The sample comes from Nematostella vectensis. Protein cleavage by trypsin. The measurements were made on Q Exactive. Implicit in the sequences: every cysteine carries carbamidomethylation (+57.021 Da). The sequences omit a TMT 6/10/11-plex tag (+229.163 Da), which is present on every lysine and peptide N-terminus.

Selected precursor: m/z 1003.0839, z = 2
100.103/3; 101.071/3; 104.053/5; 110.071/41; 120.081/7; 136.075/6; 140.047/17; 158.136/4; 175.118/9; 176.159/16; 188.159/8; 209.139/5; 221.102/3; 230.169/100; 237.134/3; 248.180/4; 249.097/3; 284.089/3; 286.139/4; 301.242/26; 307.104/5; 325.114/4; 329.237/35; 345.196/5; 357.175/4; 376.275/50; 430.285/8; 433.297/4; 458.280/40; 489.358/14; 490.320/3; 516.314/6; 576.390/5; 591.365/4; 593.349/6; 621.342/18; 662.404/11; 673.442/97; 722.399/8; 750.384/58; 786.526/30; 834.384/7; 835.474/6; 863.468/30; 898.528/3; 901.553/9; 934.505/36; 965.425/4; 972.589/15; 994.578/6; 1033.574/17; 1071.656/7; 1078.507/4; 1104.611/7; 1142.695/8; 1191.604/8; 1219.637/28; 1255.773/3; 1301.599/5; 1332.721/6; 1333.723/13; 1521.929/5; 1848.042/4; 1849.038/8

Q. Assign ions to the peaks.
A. 376.28 -> y1, 489.36 -> y2, 576.39 -> y3, 673.44 -> y4, 786.53 -> y5, 901.55 -> y6, 972.59 -> y7, 1071.66 -> y8, 1142.70 -> y9, 1255.77 -> y10, 329.24 -> b1, 458.28 -> b2, 621.34 -> b3, 750.38 -> b4, 863.47 -> b5, 934.51 -> b6, 1033.57 -> b7, 1104.61 -> b8, 1219.64 -> b9, 1332.72 -> b10, 301.24 -> a1, 430.29 -> a2, 593.35 -> a3, 835.47 -> a5, 994.58 -> precursor-NH3²⁺, 286.14 -> int(VAD), 357.18 -> int(AVAD), 136.08 -> imm Y, 230.17 -> cleaved tag

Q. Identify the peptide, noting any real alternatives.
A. VEYEIAVADIPSLK
Probability correct: 99%

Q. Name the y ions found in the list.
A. y1, y2, y3, y4, y5, y6, y7, y8, y9 and y10.

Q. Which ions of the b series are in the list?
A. b1, b2, b3, b4, b5, b6, b7, b8, b9 and b10.

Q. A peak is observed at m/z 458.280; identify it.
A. Ion b2 is the peak at m/z 458.280: the first 2 residues (VE), charge 1+.